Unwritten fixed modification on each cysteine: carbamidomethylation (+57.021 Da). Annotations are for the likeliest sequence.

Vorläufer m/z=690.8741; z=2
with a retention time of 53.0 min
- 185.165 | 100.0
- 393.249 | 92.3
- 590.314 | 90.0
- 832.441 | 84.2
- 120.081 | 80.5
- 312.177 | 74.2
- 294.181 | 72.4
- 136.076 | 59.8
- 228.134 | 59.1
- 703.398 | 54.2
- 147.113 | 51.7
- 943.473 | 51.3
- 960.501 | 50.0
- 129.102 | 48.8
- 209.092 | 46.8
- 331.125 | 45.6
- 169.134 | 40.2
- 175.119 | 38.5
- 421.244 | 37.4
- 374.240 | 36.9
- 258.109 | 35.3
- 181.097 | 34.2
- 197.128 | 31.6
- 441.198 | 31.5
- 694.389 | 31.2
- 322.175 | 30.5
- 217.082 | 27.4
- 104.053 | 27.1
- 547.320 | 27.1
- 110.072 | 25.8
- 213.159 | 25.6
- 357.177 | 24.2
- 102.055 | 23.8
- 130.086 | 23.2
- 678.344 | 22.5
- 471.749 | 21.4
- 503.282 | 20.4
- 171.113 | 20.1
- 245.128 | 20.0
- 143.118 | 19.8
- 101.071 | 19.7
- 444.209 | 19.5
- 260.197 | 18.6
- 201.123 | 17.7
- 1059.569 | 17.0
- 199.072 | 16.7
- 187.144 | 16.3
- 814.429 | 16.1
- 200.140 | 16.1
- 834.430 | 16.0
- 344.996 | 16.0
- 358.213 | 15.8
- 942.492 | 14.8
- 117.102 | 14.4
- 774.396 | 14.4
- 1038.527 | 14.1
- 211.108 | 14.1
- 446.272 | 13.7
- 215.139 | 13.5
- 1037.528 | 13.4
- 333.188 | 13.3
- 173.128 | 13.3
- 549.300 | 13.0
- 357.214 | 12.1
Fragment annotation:
393.25,a4
590.31,y5
832.44,y7
294.18,a3
703.40,y6
147.11,y1
943.47,y8-17
960.50,y8
129.10,y1-18
209.09,b2
331.13,int(SEN)
421.24,b4
374.24,y3
181.10,a2
322.18,b3
357.18,int(VQE)
102.06,E immonium
130.09,y1-17
678.34,b6
471.75,y8-18(2+)
503.28,y4
101.07,Q immonium
444.21,int(ISEN)
260.20,y2
1059.57,y9
814.43,y7-18
942.49,y8-18
774.40,b7-17
549.30,b5
357.21,y3-17
Proposed peptide: [Gln->pyro-Glu]-QPIVQEISENIK [99%]
Formula: C61H101N15O21; Mass error: +2.9 ppm; Explained intensity: 53%; Bonds covered: 10 of 11; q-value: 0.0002; Protein: Large ribosomal subunit protein uL10 (rplJ, C7G6S3); Residues: 8-19; Taxon: Roseburia intestinalis; Order taken from the database: Q1-P2

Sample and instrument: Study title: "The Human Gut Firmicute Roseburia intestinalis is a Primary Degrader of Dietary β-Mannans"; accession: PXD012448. Sample origin: Roseburia intestinalis L1-82. The study asks how the gut Firmicute Roseburia intestinalis degrades dietary β-mannans. Cultures grown on YCFA with glucose or acetylated galactoglucomannan (AcGGM) as sole carbon source were compared by label-free proteomics of gel-fractionated proteins. The sample: strain: L1-82; genome: PRJNA30005; medium: YCFA with 0.5% acetylated galactoglucomannan; time: mid-exponential phase. The enzyme used for digestion was trypsin. Fragmentation by HCD; spectra measured on Q Exactive.